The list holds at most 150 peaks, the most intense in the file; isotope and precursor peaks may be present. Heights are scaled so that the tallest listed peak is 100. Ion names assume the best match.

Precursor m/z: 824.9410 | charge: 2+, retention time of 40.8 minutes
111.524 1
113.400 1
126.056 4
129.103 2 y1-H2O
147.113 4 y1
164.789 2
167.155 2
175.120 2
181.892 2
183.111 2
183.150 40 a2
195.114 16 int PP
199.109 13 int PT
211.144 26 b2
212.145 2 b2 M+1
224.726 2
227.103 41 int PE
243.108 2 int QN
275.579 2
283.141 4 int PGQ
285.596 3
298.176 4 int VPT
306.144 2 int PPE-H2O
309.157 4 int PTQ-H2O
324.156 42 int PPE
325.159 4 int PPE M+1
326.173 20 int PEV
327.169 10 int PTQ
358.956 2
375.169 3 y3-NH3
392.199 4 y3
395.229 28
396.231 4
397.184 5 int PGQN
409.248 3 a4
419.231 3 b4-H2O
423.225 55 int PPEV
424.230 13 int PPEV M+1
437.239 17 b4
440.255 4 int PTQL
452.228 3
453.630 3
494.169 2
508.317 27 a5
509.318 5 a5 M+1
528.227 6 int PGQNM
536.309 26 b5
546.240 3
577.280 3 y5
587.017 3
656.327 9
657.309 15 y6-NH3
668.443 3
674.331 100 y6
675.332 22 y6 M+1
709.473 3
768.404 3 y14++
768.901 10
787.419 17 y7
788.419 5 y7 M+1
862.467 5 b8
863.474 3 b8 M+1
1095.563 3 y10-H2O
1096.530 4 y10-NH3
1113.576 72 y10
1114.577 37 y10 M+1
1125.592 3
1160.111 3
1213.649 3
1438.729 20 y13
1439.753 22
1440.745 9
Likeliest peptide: LPPEVPTQLPGQNMK
How sure: very high
Formula: C73H121N19O22S | Calculated monoisotopic mass: 1647.8654 Da | Error: +1.2 ppm | Protein match: 6-phosphofructo-2-kinase/fructose-2,6-bisphosphatase 3 (PFKFB3, Q16875) | Position in protein: 494-508 | Organism: Homo sapiens | Order taken from the database: P3-E4, P6-Q8, G11-Q12, N13-M14

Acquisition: Species: Homo sapiens. Precursor fragmentation: HCD.